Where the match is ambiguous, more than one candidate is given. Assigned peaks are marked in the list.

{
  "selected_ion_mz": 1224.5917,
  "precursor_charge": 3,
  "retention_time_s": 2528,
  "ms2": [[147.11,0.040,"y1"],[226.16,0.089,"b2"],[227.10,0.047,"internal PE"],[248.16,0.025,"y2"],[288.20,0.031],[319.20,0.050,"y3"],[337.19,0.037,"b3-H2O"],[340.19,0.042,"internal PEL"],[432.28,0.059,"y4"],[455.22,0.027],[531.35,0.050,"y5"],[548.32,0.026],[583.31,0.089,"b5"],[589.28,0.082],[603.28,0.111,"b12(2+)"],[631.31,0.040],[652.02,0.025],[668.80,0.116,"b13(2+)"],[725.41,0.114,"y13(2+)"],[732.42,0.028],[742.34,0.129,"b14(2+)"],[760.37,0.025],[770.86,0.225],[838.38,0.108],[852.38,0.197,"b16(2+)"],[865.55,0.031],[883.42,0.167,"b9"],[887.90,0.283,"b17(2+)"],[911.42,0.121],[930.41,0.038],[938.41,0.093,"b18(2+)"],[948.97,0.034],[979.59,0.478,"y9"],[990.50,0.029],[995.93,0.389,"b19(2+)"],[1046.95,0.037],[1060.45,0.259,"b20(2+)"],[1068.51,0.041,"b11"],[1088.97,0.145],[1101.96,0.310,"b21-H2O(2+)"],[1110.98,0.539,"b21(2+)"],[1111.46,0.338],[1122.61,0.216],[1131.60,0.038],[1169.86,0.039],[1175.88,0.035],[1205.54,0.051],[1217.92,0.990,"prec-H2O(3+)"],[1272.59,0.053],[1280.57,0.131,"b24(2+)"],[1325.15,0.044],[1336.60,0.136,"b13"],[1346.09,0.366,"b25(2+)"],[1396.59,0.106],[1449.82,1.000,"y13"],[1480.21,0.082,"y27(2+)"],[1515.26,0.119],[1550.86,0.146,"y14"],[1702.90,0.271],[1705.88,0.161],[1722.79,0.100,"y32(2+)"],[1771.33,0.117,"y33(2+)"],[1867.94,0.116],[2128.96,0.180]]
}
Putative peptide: KPEEVGAGDQGHMFGYATDETPELMPLTHVLATK selected as M+2 (prob. 98%)
Calculated mass: 3668.7491 Da
Share of listed intensity explained: 71%
Cleavages seen: 22 of 33
From protein: S-adenosylmethionine synthase 4 (METK4, Q9LUT2)
Organism: Arabidopsis thaliana
Measured neutral mass: 3670.753 Da (M+2 peak)
Order not shown by the fragments: E3-V5, G6-A7, G8-D9, Q10-G11, G15-Y16, P22-L24, P26-H29

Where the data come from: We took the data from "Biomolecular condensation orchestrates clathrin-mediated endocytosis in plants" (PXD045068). This sample is of Arabidopsis thaliana origin. The sample: strain: PSB-D; material: cell suspension culture. Digestion protease: trypsin. Spectrometer: Q Exactive.